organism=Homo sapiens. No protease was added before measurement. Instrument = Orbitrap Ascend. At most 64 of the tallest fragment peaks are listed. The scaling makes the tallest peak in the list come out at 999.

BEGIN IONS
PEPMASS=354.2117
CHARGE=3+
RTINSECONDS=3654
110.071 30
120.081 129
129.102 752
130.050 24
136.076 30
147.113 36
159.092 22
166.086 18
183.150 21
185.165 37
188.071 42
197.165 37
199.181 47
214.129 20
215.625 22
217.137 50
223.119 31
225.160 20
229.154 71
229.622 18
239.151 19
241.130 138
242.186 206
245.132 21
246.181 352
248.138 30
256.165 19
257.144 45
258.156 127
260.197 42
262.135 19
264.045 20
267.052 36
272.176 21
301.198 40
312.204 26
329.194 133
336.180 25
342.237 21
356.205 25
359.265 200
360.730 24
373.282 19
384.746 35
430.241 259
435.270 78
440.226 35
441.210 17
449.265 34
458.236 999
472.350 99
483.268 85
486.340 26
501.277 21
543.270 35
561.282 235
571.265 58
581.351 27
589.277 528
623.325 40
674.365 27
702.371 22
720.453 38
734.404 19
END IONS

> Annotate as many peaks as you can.
| m/z | ion |
|---|---|
| 246.181 | y2 |
| 359.265 | y3 |
| 472.350 | y4 |
| 258.156 | b2 |
| 329.194 | b3 |
| 458.236 | b4 |
| 229.622 | b4^2+ |
| 589.277 | b5 |
| 229.154 | y2-NH3 |
| 342.237 | y3-NH3 |
| 241.130 | b2-NH3 |
| 440.226 | b4-H2O |
| 441.210 | b4-NH3 |
| 571.265 | b5-H2O |
| 301.198 | a3 |
| 430.241 | a4 |
| 561.282 | a5 |
| 217.137 | internal MI-CO |
| 242.186 | internal LK |
| 245.132 | internal MI |

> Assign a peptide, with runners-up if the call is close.
TRAEMILKV
Assignment confidence: 99%

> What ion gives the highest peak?
m/z: 458.236 | Ion: b4 | Description: the first 4 residues (TRAE), charge 1+

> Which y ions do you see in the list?
y2, y3 and y4.